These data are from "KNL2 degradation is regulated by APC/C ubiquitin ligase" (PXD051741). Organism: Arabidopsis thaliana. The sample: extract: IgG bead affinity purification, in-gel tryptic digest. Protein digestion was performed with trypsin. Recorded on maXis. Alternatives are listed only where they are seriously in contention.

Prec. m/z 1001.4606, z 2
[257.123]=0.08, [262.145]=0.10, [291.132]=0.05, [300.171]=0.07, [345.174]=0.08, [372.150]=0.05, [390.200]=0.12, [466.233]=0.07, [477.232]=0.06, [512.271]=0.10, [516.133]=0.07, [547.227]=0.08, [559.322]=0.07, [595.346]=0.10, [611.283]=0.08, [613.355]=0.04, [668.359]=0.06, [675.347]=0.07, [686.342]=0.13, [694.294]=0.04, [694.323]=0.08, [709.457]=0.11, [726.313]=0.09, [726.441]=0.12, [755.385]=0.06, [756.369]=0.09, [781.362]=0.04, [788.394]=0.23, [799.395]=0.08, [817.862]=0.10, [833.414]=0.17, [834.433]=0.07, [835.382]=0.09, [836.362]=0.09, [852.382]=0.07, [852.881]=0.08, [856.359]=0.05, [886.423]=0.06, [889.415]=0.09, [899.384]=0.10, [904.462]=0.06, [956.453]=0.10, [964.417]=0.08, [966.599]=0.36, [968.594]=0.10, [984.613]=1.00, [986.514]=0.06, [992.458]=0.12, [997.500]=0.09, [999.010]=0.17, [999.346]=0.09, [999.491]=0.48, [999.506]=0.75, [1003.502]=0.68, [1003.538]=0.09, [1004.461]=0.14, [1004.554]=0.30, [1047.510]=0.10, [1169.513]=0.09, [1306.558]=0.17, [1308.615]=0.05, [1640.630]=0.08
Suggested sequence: WLTASHHVDFDTMAGADK [0.90]
Mass error: +0.8 ppm
Matched intensity: 12%
Cleavages seen: 7 of 17
Stretches of unproven order: W1-L2, T3-H6, V8-D9, F10-A14, D17-K18
Fragment ions:
ion	m/z
y2	262.145
y4	390.200
y11	1169.513
y12	1306.558
b2	300.171
b7	833.414
b9	1047.510
b15(2+)	835.382
precursor-18(2+)	992.458